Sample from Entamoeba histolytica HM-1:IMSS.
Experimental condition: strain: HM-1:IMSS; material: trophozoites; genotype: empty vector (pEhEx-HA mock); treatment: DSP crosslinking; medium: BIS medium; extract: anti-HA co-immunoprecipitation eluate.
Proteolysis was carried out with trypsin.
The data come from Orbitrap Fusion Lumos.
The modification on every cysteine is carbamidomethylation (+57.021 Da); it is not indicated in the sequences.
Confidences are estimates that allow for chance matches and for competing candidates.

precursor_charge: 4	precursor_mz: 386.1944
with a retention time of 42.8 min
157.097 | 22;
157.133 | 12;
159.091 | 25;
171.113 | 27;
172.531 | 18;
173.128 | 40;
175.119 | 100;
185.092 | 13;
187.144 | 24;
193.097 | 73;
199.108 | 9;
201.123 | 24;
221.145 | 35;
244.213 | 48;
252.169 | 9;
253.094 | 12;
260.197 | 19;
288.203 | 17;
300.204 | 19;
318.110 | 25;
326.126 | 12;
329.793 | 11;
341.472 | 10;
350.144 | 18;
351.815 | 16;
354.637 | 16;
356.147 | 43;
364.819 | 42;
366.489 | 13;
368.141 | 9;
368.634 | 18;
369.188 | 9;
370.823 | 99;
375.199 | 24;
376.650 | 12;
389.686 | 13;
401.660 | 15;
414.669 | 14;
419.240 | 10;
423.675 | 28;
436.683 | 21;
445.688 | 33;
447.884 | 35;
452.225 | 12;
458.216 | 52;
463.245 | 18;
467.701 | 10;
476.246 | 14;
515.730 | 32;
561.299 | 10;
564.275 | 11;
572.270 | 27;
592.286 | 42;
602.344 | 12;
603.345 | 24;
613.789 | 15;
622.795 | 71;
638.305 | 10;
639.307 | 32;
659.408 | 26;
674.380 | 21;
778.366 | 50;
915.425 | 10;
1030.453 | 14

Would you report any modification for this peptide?
No, none.

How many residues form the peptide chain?
The peptide is 12 residues long.

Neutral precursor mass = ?
That works out to 1540.748 Da: (m/z − 1.00728) × 4.

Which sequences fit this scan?
ISPTLDHWECKR, 99%

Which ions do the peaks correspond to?
159.09: W immonium | 173.13: a2 | 175.12: y1 | 201.12: b2 | 389.69: y5(2+) | 447.88: y10(3+) | 458.22: y6(2+) | 463.25: y3 | 515.73: y7(2+) | 564.28: internal-PTLDH | 572.27: y8(2+) | 592.29: y4 | 613.79: y9-18(2+) | 622.80: y9(2+) | 778.37: y5 | 915.43: y6 | 1030.45: y7

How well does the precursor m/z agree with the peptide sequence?
From the calculated m/z, 386.1937, an error of +1.8 ppm follows.

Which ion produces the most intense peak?
The annotation at m/z 175.119 is y1, which stands for the last residue (R), charge 1+.

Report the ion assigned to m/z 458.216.
The identity of the m/z 458.216 peak is y6(2+): the last 6 residues (HWECKR), charge 2+.

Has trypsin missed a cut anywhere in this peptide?
Number missed: 1, directly after K11.